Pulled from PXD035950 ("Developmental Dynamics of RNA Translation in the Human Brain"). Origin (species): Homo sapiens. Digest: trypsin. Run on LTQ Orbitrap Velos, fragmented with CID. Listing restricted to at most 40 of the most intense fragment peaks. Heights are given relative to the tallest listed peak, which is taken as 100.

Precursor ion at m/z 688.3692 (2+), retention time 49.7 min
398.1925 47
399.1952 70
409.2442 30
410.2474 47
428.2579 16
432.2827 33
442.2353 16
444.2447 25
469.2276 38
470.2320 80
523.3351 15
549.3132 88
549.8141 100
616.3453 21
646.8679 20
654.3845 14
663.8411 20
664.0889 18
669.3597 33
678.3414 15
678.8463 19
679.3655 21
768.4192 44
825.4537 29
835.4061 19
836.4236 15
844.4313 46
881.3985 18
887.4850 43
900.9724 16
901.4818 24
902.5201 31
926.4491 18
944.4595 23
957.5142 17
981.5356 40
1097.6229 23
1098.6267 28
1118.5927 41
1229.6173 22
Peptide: GSISEDELITAIK
Confidence in the match: high, 90%
Also possible: n/a
PTMs: none; Chemical formula: C59H102N14O23; Bond coverage: 5 of 12; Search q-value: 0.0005; Organism: Homo sapiens; Precursor neutral mass: 1374.724 Da
Labelled peaks:
432.2827  y4
902.5201  y8
1118.5927  y10
616.3453  y11^2
944.4595  b9
1229.6173  b12
926.4491  b9-H2O
679.3655  p-H2O^2